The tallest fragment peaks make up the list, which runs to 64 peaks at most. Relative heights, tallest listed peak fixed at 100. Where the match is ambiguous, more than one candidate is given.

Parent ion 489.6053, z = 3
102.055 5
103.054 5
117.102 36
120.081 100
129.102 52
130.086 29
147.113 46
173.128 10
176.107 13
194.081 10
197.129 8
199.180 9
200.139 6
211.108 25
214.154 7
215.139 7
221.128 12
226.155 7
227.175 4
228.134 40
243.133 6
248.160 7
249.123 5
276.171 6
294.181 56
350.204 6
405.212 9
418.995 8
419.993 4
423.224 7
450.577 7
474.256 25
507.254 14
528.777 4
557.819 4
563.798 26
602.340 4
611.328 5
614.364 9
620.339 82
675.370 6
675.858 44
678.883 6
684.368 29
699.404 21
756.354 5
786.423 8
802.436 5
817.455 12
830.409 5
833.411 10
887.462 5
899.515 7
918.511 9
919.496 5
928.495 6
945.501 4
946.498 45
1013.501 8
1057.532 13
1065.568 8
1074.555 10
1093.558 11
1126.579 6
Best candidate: VQLLTRGFEEFK - confident
Formula: C68H107N17O19
Calculated monoisotopic mass: 1465.7929 Da
Matched intensity: 62%
Bonds covered: 8 of 11
From protein: Protein PML (Pml, Q60953)
Measured neutral mass: 1465.794 Da
Order not fixed by the main ion series: T5-R6, G7-E9
Interpreted peaks: {"y1 +K": 147.113, "y2 +F": 294.181, "y3 +E": 423.224, "y6 +GFE": 756.354, "y8 +TR": 1013.501, "y8^2": 507.254, "y9 +L": 1126.579, "y9^2": 563.798, "y10^2 +L": 620.339, "y11^2 +Q": 684.368, "b2 +VQ": 228.134, "y1-18": 129.102, "y1-17": 130.086, "y2-18": 276.171, "y3-18": 405.212, "y10-18^2": 611.328, "y11-18^2": 675.370, "y11-17^2": 675.858, "b2-17": 211.108, "a2": 200.139, "LT-18 internal": 197.129, "LL-28 internal": 199.180, "LT internal": 215.139, "LL internal": 227.175, "imm(E)": 102.055, "imm(F)": 120.081}

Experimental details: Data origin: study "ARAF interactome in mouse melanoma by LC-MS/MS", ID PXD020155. Sample source (organism): Mus musculus. The protein sample was treated with trypsin for digestion. These are HCD spectra acquired on Q Exactive HF-X.